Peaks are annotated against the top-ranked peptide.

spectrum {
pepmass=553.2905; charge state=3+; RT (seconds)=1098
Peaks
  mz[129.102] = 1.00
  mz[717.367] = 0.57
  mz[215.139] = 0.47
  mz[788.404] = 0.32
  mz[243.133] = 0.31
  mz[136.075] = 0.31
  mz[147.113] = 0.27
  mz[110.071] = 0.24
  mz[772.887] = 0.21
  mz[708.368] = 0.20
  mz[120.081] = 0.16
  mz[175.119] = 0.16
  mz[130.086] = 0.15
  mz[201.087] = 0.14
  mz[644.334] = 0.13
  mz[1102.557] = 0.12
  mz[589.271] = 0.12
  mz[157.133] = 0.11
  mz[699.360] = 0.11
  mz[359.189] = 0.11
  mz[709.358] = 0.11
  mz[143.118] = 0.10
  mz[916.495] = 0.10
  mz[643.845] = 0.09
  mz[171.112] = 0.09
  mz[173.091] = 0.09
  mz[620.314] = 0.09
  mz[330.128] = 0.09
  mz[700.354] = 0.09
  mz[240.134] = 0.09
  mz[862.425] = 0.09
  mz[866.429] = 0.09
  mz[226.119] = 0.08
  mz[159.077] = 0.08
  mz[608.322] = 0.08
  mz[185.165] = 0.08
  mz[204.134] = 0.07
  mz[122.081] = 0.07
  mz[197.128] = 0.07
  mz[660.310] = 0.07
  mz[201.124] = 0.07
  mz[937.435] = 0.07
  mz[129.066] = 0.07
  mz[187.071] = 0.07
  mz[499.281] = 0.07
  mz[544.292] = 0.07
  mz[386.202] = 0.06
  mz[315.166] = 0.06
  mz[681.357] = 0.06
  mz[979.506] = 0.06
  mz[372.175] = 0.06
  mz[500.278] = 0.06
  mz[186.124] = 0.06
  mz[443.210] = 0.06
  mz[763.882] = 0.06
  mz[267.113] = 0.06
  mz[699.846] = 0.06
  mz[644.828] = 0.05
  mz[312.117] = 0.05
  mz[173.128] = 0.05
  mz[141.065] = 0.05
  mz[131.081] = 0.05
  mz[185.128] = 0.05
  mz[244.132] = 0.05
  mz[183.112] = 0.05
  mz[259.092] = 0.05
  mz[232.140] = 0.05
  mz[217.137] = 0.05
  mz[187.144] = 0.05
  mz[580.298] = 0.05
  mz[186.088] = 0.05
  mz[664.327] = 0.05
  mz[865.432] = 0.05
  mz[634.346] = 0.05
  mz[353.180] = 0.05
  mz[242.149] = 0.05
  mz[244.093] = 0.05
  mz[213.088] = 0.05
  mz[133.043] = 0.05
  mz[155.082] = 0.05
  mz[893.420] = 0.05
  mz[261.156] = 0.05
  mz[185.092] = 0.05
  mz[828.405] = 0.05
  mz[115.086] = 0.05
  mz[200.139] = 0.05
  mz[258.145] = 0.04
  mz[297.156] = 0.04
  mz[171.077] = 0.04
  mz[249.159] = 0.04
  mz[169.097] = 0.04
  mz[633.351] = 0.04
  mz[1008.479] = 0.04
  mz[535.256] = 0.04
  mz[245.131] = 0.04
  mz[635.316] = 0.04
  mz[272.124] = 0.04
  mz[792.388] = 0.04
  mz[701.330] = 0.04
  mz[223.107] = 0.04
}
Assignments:
y1-H2O	129.10
y6	717.37
a2	215.14
y7	788.40
b2	243.13
imm Y	136.08
y1	147.11
y14 2+	772.89
y13 2+	708.37
y1-NH3	130.09
y10	1102.56
y13-H2O 2+	699.36
y6 2+	359.19
y8	916.50
y12 2+	643.85
y5	620.31
internal EEA	330.13
y13-NH3 2+ 13C	700.35
y11 2+	608.32
internal GEKA	386.20
internal GEK	315.17
b3	372.18
b4	443.21
y14-H2O 2+	763.88
y13-NH3 2+	699.85
internal EEA-H2O	312.12
internal ALG	242.15
internal GEK-H2O	297.16
Likeliest peptide: IEEALGEKAPYN(-nh3)GRK - moderate, 70%

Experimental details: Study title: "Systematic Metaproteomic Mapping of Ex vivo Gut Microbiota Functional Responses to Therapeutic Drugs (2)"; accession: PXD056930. The sample: organism: human gut metagenome; material: feces (ex vivo cultured gut microbiota). Proteins were cut into peptides with trypsin. Fragmentation by HCD; spectra measured on Orbitrap Exploris 480.